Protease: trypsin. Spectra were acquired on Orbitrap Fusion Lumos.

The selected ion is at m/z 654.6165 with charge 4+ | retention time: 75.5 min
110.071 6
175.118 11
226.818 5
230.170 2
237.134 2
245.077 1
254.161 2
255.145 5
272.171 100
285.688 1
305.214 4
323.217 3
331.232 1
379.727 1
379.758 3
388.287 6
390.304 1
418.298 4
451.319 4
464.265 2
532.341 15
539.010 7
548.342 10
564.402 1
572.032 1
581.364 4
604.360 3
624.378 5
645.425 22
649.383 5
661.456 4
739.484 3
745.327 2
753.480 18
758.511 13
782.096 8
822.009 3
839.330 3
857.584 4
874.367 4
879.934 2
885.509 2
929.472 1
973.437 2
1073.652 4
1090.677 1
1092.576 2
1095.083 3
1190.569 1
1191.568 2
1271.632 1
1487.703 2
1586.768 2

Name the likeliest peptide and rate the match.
{"[+304.2071]-LNLLVTDK[+304.2071]HVEGWDDPR": 0.99}

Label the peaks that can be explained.
y2 (272.171), b3 (645.425), b8^2+ (753.480), b2 (532.341), b4 (758.511), y1 (175.118), b9^3+ (548.342), b15^3+ (782.096), H immonium (110.071), y2-NH3 (255.145), b11^3+ (624.378), int TDK[+304.2071] (649.383), b1 (418.298), b7 (1073.652), b5 (857.584), cleaved tag (305.214), y7 (874.367), b10^3+ (581.364), b9^2+ (822.009), y2-H2O (254.161), y6 (745.327), int HV (237.134), y12^2+ (879.934), y8 (973.437), a1 (390.304), y13^2+ (929.472)

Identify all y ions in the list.
y1, y2, y6, y7, y8, y12 and y13.

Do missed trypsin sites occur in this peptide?
1; cleavage was missed after K8.